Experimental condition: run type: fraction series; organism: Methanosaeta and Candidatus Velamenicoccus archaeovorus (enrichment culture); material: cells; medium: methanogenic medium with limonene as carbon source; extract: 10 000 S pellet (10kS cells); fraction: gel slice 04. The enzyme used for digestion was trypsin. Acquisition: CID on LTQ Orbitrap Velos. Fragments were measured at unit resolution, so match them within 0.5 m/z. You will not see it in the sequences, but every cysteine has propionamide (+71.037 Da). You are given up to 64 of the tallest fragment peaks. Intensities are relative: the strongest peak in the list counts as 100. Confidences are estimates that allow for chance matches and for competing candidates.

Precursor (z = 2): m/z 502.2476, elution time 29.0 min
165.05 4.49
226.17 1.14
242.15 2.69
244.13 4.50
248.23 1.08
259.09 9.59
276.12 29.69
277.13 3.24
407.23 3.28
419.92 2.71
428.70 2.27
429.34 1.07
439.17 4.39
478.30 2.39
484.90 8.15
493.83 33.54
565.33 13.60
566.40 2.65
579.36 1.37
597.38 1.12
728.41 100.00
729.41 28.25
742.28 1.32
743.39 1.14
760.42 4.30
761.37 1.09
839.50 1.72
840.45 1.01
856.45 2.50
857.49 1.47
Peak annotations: 244.13 is y2; 407.23 is y3; 478.30 is y4; 565.33 is y5; 728.41 is y6; 856.45 is y7; 428.70 is y7++; 276.12 is b2; 439.17 is b3; 597.38 is b5; 760.42 is b6; 226.17 is y2-H2O; 419.92 is y7-H2O++; 259.09 is b2-NH3; 566.40 is y5 isotope; 729.41 is y6 isotope; 761.37 is b6 isotope
Peptide candidates:
1) FQYSAYPK | firm
PTMs: none
Formula: C49H66N10O13
Monoisotopic mass: 1002.4811 Da
Error: -0.4 ppm
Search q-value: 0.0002
Stretches of unproven order: P7-K8